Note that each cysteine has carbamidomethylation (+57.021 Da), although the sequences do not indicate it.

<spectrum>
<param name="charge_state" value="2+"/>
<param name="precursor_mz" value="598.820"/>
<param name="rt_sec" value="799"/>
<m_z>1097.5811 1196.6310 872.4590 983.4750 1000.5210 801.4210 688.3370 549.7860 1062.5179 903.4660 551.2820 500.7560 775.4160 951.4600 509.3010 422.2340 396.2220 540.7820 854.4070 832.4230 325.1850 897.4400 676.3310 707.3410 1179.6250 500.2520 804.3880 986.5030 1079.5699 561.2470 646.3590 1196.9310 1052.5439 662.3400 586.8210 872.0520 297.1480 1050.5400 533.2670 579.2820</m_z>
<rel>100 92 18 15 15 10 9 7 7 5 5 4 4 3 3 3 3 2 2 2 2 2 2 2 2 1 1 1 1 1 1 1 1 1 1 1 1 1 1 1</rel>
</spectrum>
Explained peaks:
m/z 422.2340: y4
m/z 551.2820: y5
m/z 688.3370: y6
m/z 801.4210: y7
m/z 872.4590: y8
m/z 1000.5210: y9
m/z 500.7560: y9^2
m/z 1097.5811: y10
m/z 325.1850: b3
m/z 396.2220: b4
m/z 509.3010: b5
m/z 646.3590: b6
m/z 775.4160: b7
m/z 832.4230: b8
m/z 903.4660: b9
m/z 1050.5400: b10
m/z 533.2670: y5-18
m/z 983.4750: y9-17
m/z 1079.5699: y10-18
m/z 540.7820: y10-17^2
m/z 1196.6310: parent
Hits:
1) VPQALHEGAFK (0.99)
Mods: none
Explained intensity: 88%
Bonds covered: 10 of 10
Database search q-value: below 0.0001
Protein: TPR domain protein (PDIGIT_LOCUS1911, A0A9W4U5Q3)
Residues: 134-144
Taxon: Periconia digitata
Stretches of unproven order: none

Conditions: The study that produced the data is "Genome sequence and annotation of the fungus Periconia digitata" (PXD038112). Species sampled: Periconia digitata. Sample details: strain: Y3 (CNCM I-4278); material: mycelium. Protease: trypsin. Mass spectrometer: timsTOF Pro.